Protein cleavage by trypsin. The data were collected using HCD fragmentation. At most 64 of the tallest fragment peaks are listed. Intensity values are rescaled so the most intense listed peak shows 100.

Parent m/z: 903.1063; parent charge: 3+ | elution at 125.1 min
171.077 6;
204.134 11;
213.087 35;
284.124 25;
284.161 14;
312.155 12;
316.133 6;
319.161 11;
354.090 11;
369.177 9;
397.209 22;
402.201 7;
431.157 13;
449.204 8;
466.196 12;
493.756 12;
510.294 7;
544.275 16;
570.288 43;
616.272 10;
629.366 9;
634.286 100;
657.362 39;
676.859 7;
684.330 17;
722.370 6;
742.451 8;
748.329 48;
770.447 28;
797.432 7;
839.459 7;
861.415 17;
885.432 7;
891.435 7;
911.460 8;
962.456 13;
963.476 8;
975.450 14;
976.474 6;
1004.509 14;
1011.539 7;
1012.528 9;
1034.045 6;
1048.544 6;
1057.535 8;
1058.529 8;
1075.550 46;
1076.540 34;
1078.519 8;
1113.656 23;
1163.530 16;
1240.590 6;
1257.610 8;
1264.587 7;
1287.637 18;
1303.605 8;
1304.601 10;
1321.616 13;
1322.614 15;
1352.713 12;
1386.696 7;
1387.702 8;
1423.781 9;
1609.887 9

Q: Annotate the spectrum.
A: y2 +GK (204.134), y3 +D (319.161), y4 +M(ox) (466.196), y6 +PA (634.286), y7 +N (748.329), y8 +L (861.415), y9 +N (975.450), y11 +ST (1163.530), y12 +T (1264.587), y13 +G (1321.616), b4 (397.209), b5 +L (510.294), b6 +F (657.362), b7 +I (770.447), b9 +SM(ox) (1004.509), b10 +A (1075.550), b12 +PD (1287.637), b13 +V (1386.696), y4-CH4SO (402.201), y6-CH4SO (570.288), y6-H2O (616.272), y7-CH4SO (684.330), y9-CH4SO (911.460), y13-CH4SO (1257.610), y13-H2O (1303.605), b8-H2O (839.459), b10-H2O (1057.535), a6 (629.366), a7 (742.451), int. PD (213.087), int. PGE (284.124), int. PDV (312.155), int. M(ox)AP (316.133), int. PDVG (369.177), int. M(ox)APD (431.157), int. PGELF (544.275), b10-H2O M+1 (1058.529), y13-H2O M+1 (1304.601), y13 M+1 (1322.614), b13 M+1 (1387.702)

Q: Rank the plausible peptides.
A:
- LPGELFISM(ox)APDVGTSTNLNPAM(ox)DGK (very high)